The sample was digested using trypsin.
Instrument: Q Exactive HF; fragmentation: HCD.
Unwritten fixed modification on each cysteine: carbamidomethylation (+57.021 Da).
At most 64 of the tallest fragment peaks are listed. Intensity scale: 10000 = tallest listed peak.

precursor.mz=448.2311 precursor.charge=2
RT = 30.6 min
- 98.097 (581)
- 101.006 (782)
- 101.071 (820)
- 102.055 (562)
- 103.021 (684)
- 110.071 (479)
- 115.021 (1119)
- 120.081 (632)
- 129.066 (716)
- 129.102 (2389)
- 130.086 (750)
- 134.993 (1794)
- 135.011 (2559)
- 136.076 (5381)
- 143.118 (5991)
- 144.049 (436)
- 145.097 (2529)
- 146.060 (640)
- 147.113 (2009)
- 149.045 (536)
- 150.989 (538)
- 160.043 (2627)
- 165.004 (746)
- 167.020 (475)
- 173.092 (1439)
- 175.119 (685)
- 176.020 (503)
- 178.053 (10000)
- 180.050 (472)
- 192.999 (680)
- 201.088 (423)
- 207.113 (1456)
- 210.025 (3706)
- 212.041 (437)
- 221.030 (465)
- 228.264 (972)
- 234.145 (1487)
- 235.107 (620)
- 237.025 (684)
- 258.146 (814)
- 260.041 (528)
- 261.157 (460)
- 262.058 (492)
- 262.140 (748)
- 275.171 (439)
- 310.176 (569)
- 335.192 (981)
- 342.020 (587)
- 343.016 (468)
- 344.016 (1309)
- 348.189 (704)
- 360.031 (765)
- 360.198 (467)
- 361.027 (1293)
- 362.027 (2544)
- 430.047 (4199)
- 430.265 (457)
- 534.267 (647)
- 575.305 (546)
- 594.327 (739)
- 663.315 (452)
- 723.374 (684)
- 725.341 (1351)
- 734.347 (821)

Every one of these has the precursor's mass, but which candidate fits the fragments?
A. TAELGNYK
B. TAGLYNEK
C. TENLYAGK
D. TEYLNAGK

Answer: A
Per candidate, the matched b and y ions number 5 for A, 3 for B, 2 for C and 2 for D.

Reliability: probable
Peak labels: [(136.076, "immonium Y"), (145.097, "a2"), (129.102, "y1-18"), (147.113, "y1"), (173.092, "b2"), (130.086, "y1-17"), (594.327, "y5"), (723.374, "y6"), (310.176, "y2"), (102.055, "immonium E")]